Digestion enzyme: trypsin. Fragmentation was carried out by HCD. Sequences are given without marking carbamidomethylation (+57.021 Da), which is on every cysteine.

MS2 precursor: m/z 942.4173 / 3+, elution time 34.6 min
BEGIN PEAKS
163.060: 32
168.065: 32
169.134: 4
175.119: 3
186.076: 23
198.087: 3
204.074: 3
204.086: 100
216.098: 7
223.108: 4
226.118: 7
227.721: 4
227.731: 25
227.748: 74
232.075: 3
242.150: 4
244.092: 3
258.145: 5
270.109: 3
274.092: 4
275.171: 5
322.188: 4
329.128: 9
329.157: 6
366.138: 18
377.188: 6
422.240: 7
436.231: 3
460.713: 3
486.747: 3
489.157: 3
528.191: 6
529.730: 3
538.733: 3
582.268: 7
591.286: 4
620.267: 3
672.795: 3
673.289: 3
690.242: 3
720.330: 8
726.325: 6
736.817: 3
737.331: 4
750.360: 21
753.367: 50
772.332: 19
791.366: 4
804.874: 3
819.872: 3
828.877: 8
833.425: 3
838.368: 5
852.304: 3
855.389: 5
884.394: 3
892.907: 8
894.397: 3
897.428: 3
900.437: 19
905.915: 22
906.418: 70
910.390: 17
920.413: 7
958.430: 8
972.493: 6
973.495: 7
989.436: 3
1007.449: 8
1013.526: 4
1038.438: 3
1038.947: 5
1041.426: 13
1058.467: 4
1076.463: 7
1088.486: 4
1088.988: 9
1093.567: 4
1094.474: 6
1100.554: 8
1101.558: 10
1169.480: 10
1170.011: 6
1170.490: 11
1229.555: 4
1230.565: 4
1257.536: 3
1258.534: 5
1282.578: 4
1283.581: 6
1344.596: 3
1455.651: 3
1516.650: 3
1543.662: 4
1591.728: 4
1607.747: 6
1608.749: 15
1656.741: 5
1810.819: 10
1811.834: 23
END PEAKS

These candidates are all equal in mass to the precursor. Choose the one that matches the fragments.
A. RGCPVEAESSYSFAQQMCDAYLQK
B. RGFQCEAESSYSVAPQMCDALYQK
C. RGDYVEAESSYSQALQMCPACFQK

Choice C (RGDYVEAESSYSQALQMCPACFQK).

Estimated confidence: 99%
Identified fragments:
275.17	y2
422.24	y3
582.27	y4
750.36	y6
910.39	y7
1041.43	y8
1169.48	y9
1282.58	y10
329.16	b3
591.29	b5
720.33	b6
791.37	b7
920.41	b8
460.71	b8++
1007.45	b9
1094.47	b10
1257.54	b11
672.80	b12++
736.82	b13++
1543.66	b14
772.33	b14++
1656.74	b15
828.88	b15++
892.91	b16++
958.43	b17++
1038.44	b18++
258.15	y2-NH3
989.44	b9-H2O
1076.46	b10-H2O
538.73	b10-H2O++
620.27	b11-H2O++
819.87	b15-H2O++
884.39	b16-NH3++
329.13	internal CPA
489.16	internal CPAC
1038.95	b18++ isotope
1170.49	y9 isotope
1258.53	b11 isotope
1283.58	y10 isotope